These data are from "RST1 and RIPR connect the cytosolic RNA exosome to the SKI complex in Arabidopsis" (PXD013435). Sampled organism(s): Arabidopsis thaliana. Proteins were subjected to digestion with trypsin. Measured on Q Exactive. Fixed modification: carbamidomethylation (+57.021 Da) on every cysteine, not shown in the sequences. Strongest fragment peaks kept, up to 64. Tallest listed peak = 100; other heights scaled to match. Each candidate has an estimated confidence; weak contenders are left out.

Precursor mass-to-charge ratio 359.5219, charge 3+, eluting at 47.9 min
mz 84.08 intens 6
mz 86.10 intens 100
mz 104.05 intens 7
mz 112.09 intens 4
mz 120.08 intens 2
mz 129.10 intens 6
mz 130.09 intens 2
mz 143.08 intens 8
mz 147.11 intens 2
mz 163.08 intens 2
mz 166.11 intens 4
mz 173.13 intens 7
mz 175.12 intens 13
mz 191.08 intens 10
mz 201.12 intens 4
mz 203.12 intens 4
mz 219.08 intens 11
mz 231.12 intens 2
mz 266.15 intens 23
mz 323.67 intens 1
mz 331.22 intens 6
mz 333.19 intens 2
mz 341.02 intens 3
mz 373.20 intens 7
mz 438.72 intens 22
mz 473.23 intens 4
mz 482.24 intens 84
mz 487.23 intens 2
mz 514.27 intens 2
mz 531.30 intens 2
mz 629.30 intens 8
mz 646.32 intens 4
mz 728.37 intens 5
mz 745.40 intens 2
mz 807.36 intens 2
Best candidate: ISMVDAERR [confident]
Modified residues: none; Chemical formula: C43H77N15O15S; Theoretical neutral mass: 1075.5444 Da; Cleavages seen: 7 of 8; Observed mass: 1075.544 Da; Residues whose order the peaks leave open: A6-E7
Fragment ions: 86.10 [L/I immonium] | 104.05 [M immonium] | 112.09 [R-NH3 immonium] | 166.11 [y2^2] | 173.13 [a2] | 175.12 [y1] | 191.08 [int(SM-CO)] | 201.12 [b2] | 203.12 [int(MV-CO)] | 219.08 [int(SM)] | 231.12 [int(MV)] | 266.15 [y4^2] | 323.67 [y5^2] | 331.22 [y2] | 373.20 [y6^2] | 438.72 [y7^2] | 473.23 [y8-H2O^2] | 482.24 [y8^2] | 514.27 [y4-NH3] | 531.30 [y4] | 629.30 [y5-NH3] | 646.32 [y5] | 728.37 [y6-NH3] | 745.40 [y6]